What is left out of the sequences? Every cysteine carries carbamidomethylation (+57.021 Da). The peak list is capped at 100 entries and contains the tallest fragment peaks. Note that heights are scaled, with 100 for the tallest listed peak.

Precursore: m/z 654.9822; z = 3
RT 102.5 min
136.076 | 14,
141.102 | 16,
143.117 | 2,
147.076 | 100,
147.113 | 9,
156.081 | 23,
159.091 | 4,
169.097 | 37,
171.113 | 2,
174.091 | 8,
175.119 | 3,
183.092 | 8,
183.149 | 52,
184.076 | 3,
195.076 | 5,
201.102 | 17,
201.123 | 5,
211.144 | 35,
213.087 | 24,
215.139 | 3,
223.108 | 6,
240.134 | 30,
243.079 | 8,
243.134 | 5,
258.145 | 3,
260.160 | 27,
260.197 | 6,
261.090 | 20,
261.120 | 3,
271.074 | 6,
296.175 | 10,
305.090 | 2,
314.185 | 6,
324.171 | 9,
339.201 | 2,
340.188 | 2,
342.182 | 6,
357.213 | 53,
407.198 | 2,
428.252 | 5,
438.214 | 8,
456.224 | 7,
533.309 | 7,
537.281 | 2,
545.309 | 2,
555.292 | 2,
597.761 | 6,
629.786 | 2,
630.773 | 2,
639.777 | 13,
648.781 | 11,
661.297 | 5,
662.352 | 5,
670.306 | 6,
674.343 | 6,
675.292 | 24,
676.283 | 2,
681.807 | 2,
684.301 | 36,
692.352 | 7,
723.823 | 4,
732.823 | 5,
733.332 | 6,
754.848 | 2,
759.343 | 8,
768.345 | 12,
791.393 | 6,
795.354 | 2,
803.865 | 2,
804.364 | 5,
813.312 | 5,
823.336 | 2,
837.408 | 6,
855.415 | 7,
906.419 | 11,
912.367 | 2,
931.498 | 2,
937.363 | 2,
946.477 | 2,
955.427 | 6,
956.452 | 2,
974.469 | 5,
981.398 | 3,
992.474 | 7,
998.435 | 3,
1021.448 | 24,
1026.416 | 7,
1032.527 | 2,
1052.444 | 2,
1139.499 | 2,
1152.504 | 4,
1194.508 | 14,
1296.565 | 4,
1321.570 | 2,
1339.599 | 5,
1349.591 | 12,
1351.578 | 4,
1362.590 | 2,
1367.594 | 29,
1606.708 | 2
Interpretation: [+42.0106]-WLNVHYHCSGAPAAPLQ - 0.90
Modified residues: acetylation on the N-terminus
Chemical formula: C89H127N25O24S
Mass error: +2.1 ppm
Intensity explained: 67%
Protein's organism: Mus musculus
Measured neutral mass: 1961.925 Da
Order not shown by the fragments: W1-L2, S9-G10
Fragment ions: {"147.076": "y1", "260.160": "y2", "357.213": "y3", "428.252": "y4", "342.182": "b2", "456.224": "b3", "555.292": "b4", "692.352": "b5", "855.415": "b6", "992.474": "b7", "1152.504": "b8", "1296.565": "b10", "648.781": "b10²⁺", "1367.594": "b11", "684.301": "b11²⁺", "732.823": "b12²⁺", "768.345": "b13²⁺", "1606.708": "b14", "803.865": "b14²⁺", "243.134": "y2-NH3", "339.201": "y3-H2O", "340.188": "y3-NH3", "324.171": "b2-H2O", "438.214": "b3-H2O", "537.281": "b4-H2O", "674.343": "b5-H2O", "837.408": "b6-H2O", "974.469": "b7-H2O", "639.777": "b10-H2O²⁺", "1349.591": "b11-H2O", "675.292": "b11-H2O²⁺", "723.823": "b12-H2O²⁺", "759.343": "b13-H2O²⁺", "795.354": "b14-NH3²⁺", "201.102": "a1", "314.185": "a2", "1339.599": "a11", "141.102": "int(AP-CO)", "169.097": "int(AP)", "183.149": "int(PL-CO)", "211.144": "int(PL)", "240.134": "int(APA)", "305.090": "int(CSG)", "136.076": "Imm-Y", "159.091": "Imm-W"}

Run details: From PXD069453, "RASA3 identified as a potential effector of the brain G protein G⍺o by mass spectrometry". The biological material was derived from Mus musculus. The sample: material: whole brain lysate immunoprecipitate; treatment: anti-Gαo IP, GDP; dose: 100 µM nucleotide; extract: gel plug in-gel tryptic digest. Proteins were digested with trypsin. Mass spectrometer used: Q Exactive Plus.